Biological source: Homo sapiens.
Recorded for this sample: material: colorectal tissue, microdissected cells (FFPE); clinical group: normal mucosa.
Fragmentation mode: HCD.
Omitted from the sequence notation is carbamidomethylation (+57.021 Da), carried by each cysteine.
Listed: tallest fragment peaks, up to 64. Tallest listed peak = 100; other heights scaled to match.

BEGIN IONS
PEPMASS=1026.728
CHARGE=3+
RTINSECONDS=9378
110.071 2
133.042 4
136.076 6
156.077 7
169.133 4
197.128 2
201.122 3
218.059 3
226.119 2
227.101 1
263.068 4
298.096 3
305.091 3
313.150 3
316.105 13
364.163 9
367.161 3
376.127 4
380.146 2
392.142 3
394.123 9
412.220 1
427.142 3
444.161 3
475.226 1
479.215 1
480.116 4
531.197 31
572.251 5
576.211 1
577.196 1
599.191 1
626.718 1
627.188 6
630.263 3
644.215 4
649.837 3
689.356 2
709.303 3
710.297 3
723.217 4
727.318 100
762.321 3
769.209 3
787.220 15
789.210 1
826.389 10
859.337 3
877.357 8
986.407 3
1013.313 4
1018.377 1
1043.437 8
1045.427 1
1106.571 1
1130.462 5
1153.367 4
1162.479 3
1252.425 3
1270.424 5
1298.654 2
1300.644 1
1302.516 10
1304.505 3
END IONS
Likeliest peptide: M(ox)DGCFCPEGTVYDDIGDSGCVPVSQCH
P(correct): 0.99
Mods: oxidation on M1
Elemental formula: C124H184N34O48S5
Backbone bonds with an ion: 16 of 26
Protein match: Mucin-2 (MUC2, Q02817)
Organism: Homo sapiens
Neutral mass: 3077.162 Da
Stretches of unproven order: M1-D2, G3-C4, P7-E8, G9-I15, G16-D17
Annotation: H immonium = 110.07, C(cam) immonium = 133.04, Y immonium = 136.08, y1 = 156.08, internal-VP-CO = 169.13, internal-VP = 197.13, internal-TV = 201.12, internal-GC = 218.06, internal-PE = 227.10, b2 = 263.07, y2-H2O = 298.10, internal-SGC = 305.09, y2 = 316.11, y6++ = 364.16, internal-SQC = 376.13, internal-YDD = 394.12, internal-PVSQ = 412.22, y3-NH3 = 427.14, y3 = 444.16, internal-TVYD = 479.22, b4 = 480.12, y4 = 531.20, internal-PVSQC = 572.25, a5 = 599.19, b5 = 627.19, y5 = 630.26, y6-H2O = 709.30, y6-NH3 = 710.30, b6-CH4SO = 723.22, y6 = 727.32, b6-H2O = 769.21, b6 = 787.22, y7 = 826.39, y8 = 986.41, b8 = 1013.31, y9 = 1043.44, y10 = 1130.46, b10-H2O = 1153.37, b11-H2O = 1252.43, y12 = 1302.52